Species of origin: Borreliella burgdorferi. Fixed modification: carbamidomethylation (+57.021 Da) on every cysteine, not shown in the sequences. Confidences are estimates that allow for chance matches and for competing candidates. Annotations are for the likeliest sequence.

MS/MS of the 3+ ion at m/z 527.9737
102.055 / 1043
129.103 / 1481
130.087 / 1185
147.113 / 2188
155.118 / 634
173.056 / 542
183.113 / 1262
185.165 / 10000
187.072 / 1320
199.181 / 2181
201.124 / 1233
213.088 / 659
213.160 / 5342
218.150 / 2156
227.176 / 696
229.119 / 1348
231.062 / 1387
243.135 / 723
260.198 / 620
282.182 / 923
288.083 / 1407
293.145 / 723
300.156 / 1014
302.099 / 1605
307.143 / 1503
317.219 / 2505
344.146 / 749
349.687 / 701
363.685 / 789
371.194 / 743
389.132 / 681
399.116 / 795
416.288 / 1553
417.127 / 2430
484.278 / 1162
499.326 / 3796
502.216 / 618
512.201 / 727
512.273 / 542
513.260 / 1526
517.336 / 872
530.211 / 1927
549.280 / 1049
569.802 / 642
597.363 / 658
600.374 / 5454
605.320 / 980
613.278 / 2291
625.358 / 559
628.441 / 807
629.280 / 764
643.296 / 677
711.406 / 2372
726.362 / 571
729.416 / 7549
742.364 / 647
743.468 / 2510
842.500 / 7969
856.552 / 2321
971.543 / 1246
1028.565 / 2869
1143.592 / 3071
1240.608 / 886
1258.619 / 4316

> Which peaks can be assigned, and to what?
* 102.055 = imm(E)
* 129.103 = y1-H2O
* 130.087 = y1-NH3
* 147.113 = y1
* 260.198 = y2
* 307.143 = b5++
* 363.685 = b6++
* 513.260 = b9++
* 549.280 = b5-CH4SO
* 569.802 = b10++
* 605.320 = b11++
* 613.278 = b5
* 628.441 = y6
* 726.362 = b6
* 743.468 = y7
* 856.552 = y8

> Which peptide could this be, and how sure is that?
M[Oxidation]KEAHIIDAIALIK
P(correct): 0.99

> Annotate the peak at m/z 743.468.
You are looking at y7 at m/z 743.468, which corresponds to the last 7 residues (DAIALIK), charge 1+.

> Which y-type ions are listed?
y1, y2, y6, y7 and y8.